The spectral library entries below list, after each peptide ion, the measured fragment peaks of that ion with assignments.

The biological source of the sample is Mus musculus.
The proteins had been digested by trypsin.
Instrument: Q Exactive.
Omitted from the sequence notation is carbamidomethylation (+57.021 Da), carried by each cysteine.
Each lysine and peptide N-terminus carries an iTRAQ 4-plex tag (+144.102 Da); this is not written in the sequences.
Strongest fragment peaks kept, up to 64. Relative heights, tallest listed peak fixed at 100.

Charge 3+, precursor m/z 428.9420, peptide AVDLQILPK
101.071 5 "imm(Q)";
102.055 2;
120.081 8;
129.066 3;
136.076 5;
145.108 10 "tag ion";
145.114 1;
147.066 4;
149.045 14;
167.055 2;
167.082 1;
175.119 2;
188.150 2 "a1+";
194.637 10 "y2++";
195.077 1;
197.128 2;
199.180 1;
201.124 1;
208.953 2;
216.098 2;
216.145 9 "b1+";
225.043 4;
228.182 5;
244.166 1;
246.156 1;
246.193 2;
258.193 3;
287.220 4 "a2+";
289.212 1;
291.215 51 "y1+";
301.199 3;
315.215 15 "b2+";
324.986 6;
332.242 2;
341.018 54;
342.997 2;
345.140 1;
357.262 4;
358.259 1;
359.028 42;
370.256 3 "y2-H2O+";
386.264 3;
388.195 3;
388.267 100 "y2+";
404.299 4;
438.283 1;
456.329 2;
483.342 1 "y3-H2O+";
487.263 2;
501.352 6 "y3+";
515.331 5 "a4+";
525.351 2;
541.321 2;
542.329 2;
543.326 39 "b4+";
560.352 21;
579.324 1;
643.390 9 "a5+";
669.381 2;
670.384 2;
671.385 47 "b5+";
739.448 2;
766.358 2;
784.470 4 "b6+"
Match confidence: almost certain

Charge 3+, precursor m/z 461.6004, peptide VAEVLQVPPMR
101.071 9 "imm(Q)";
110.071 15;
120.081 28;
133.061 9;
136.076 15;
145.108 25 "tag ion";
158.092 4 "y1-NH3+";
159.092 4;
163.117 5;
169.134 3;
175.119 25 "y1+";
183.113 4;
201.106 3 "PM-CO internal";
216.182 4 "a1+";
228.182 6;
229.100 4 "PM internal";
230.198 3;
232.140 4;
244.178 9 "b1+";
246.193 3;
250.636 11 "y4++";
258.193 5;
276.150 4;
288.169 5;
291.215 100;
301.199 4;
315.215 5 "b2+";
341.018 8;
343.179 5;
344.163 5;
348.236 18;
359.028 8;
362.252 8;
386.185 9 "y3-NH3+";
388.268 5;
390.192 15;
395.204 7;
403.211 20 "y3+";
404.299 12;
416.264 6 "a3+";
426.284 5;
433.235 7;
433.290 4;
440.232 6;
443.307 3;
444.258 56 "b3+";
480.293 5;
482.253 4 "y4-H2O+";
482.771 5;
483.238 13 "y4-NH3+";
500.265 74 "y4+";
508.289 13;
515.332 9 "a4+";
542.322 9;
543.326 68 "b4+";
599.334 16 "y5+";
640.352 3;
656.411 18 "b5+";
673.439 4;
676.383 4;
710.367 5 "y6-NH3+";
727.389 16 "y6+";
784.469 6 "b6+";
824.439 8
Match confidence: almost certain

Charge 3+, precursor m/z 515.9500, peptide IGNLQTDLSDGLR
101.071 14 "imm(Q)";
102.055 9;
110.071 15;
120.081 41;
129.066 9;
136.076 36;
140.032 23;
145.108 37 "tag ion";
158.092 15 "y1-NH3+";
159.092 36;
168.027 9;
175.119 46 "y1+";
178.211 9;
183.113 14;
183.149 14;
197.128 12;
201.124 9;
210.041 13;
213.087 10;
215.139 14;
217.081 10;
249.163 10;
258.193 12 "b1+";
259.092 11;
288.203 65 "y2+";
289.210 21;
291.214 76;
322.186 17;
345.224 66 "y3+";
374.157 25;
378.247 54;
386.253 9;
387.733 57;
390.282 27;
395.187 12;
402.211 19;
402.247 12;
402.292 10;
429.257 100 "b3+";
460.251 16 "y4+";
469.264 12;
472.286 17;
486.305 10;
487.301 15;
491.331 34;
498.318 17;
499.299 39;
514.346 23 "a4+";
542.342 38 "b4+";
546.301 9;
547.283 52 "y5+";
559.370 15;
652.305 11;
660.367 43 "y6+";
670.402 18 "b5+";
677.408 11;
700.397 10;
702.473 12;
704.322 19;
736.374 13;
774.463 15;
775.395 20 "y7+";
876.444 25 "y8+";
886.478 46 "b7+"
Match confidence: almost certain

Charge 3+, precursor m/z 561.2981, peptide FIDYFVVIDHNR
110.071 24 "imm(H)";
120.081 88 "imm(F)";
130.065 7;
136.076 39 "imm(Y)";
145.108 39 "tag ion";
158.092 9 "y1-NH3+";
159.092 34;
169.097 7;
175.119 51 "y1+";
183.092 20;
183.149 7;
185.165 7;
213.614 6 "y3++";
230.198 12;
246.156 20;
253.093 9 "DH internal";
258.193 17;
272.135 7 "y2-NH3+";
274.152 18;
289.162 7 "y2+";
291.215 26;
292.178 16 "b1+";
359.241 10;
387.236 11;
404.298 7;
405.261 17 "b2+";
409.194 12 "y3-NH3+";
426.220 74 "y3+";
432.285 6;
444.257 8;
459.232 26;
460.274 9;
462.283 50;
487.299 12;
500.322 16;
514.354 7;
520.288 100 "b3+";
524.222 10 "y4-NH3+";
528.820 80;
533.359 16;
541.247 33 "y4+";
545.325 7;
557.320 9;
572.317 11;
573.321 11;
634.370 8;
646.389 8;
654.331 46 "y5+";
655.357 21 "a4+";
663.365 6;
670.405 10;
683.352 69 "b4+";
690.331 9;
753.400 42 "y6+";
769.436 6;
783.487 24;
802.426 15 "a5+";
810.431 6;
830.421 39 "b5+";
847.492 8;
852.468 14 "y7+";
912.531 43;
929.486 9 "b6+";
976.538 14
Match confidence: almost certain

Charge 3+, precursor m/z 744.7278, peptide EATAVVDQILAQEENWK
101.071 11 "imm(Q)";
110.071 18;
120.081 17;
133.061 10;
136.076 14;
145.108 22 "tag ion";
159.092 14 "imm(W)";
169.133 5;
175.119 16;
183.149 6;
197.128 6;
200.103 6 "AQ internal";
201.123 6;
211.144 6;
215.102 15 "VD internal";
217.133 7;
226.082 5;
241.081 5;
244.093 22 "DQ internal";
245.128 10;
246.157 5 "a1+";
274.152 6 "b1+";
291.215 59 "y1+";
343.160 10 "VDQ internal";
358.211 10;
374.157 17;
388.267 5;
404.300 10;
405.261 6;
428.226 7 "b3-H2O+";
446.236 8 "b3+";
457.194 5;
461.320 5;
473.248 7;
477.294 32 "y2+";
489.278 7 "a4+";
499.262 11 "b4-H2O+";
517.274 60 "b4+";
517.384 6;
518.345 11;
588.348 8 "a5+";
591.337 21 "y3+";
614.338 6;
615.330 6;
616.343 100 "b5+";
646.328 5;
702.371 5 "y4-H2O+";
703.365 5;
715.410 39 "b6+";
720.382 17 "y4+";
729.372 6;
733.359 11;
830.438 43 "b7+";
847.462 12;
849.423 18 "y5+";
933.473 7;
958.497 44 "b8+";
960.456 12 "y6-NH3+";
977.485 12 "y6+";
1013.481 5;
1048.520 22 "y7+";
1071.580 7 "b9+";
1144.584 6 "y8-NH3+";
1161.603 8 "y8+"
Match confidence: almost certain